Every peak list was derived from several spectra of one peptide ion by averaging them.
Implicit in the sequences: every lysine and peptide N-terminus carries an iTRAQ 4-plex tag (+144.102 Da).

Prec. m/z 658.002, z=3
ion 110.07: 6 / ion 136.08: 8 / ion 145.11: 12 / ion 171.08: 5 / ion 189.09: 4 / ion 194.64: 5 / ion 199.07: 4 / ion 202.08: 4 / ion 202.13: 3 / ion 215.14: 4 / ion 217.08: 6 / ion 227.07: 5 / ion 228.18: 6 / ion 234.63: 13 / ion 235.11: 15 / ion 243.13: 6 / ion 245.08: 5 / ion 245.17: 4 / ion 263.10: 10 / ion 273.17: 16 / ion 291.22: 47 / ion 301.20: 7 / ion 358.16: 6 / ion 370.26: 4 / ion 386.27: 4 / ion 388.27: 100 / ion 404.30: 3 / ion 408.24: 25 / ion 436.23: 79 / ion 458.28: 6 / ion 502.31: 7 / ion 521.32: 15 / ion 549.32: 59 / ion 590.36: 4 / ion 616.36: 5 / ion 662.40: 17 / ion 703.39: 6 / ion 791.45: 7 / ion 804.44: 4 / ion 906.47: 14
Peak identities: 291.22: y1; 388.27: y2; 194.64: y2(2+); 502.31: y3; 616.36: y4; 703.39: y5; 804.44: y6; 202.13: b1; 273.17: b2; 436.23: b3; 549.32: b4; 662.40: b5; 791.45: b6; 906.47: b7; 370.26: y2-H2O; 245.17: a2; 408.24: a3; 521.32: a4; 171.08: int(TS-H2O); 189.09: int(TS); 199.07: int(DT-H2O); 202.08: int(SN); 215.14: int(LE-CO); 217.08: int(DT); 227.07: int(ED-H2O); 235.11: int(AY); 243.13: int(LE); 245.08: int(ED); 263.10: int(DF); 358.16: int(LED); 136.08: imm. Y; 145.11: intact tag
Best match: GAYILEDFDTSNNPK, 0.99
Modifications: only the fixed ones | Theoretical neutral mass: 1970.9829 Da | Share of listed intensity explained: 91% | Bonds covered: 13 of 14 | Residues whose order the peaks leave open: F8-D9

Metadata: Origin (species): Plasmodium falciparum. Fragment ions were generated by HCD.